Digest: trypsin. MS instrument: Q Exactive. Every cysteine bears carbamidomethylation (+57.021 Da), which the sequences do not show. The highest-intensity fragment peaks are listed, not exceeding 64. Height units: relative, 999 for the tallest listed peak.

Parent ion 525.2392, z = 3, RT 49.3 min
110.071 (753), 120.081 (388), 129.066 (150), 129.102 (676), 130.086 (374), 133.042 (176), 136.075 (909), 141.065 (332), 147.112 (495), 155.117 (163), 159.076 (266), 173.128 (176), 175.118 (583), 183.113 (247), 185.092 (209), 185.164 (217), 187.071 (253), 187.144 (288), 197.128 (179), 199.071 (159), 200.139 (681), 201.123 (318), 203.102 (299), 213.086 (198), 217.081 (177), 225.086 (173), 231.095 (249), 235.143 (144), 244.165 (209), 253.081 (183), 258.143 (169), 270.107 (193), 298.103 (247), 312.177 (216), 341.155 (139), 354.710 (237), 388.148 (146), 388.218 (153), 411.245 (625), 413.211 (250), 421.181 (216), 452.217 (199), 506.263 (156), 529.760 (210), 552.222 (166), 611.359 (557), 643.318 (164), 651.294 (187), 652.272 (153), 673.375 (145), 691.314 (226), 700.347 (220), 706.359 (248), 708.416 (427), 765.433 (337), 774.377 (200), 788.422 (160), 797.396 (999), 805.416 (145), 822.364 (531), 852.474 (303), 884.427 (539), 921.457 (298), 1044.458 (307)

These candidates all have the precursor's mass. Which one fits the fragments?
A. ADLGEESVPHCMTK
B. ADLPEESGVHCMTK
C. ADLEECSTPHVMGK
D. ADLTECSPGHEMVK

D, which is ADLTECSPGHEMVK. Number of matched b and y ions: 2 for A, 2 for B, 2 for C and 8 for D.

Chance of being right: 0.99
Annotation:
| m/z | ion |
|---|---|
| 110.071 | imm H |
| 129.102 | y1-H2O |
| 130.086 | y1-NH3 |
| 133.042 | imm C(cam) |
| 147.112 | y1 |
| 159.076 | a2 |
| 187.071 | b2 |
| 421.181 | internal PGHE |
| 506.263 | y4 |
| 552.222 | internal PGHEM |
| 643.318 | y5 |
| 651.294 | internal PGHEMV |
| 700.347 | y6 |
| 797.396 | y7 |
| 884.427 | y8 |
| 1044.458 | y9 |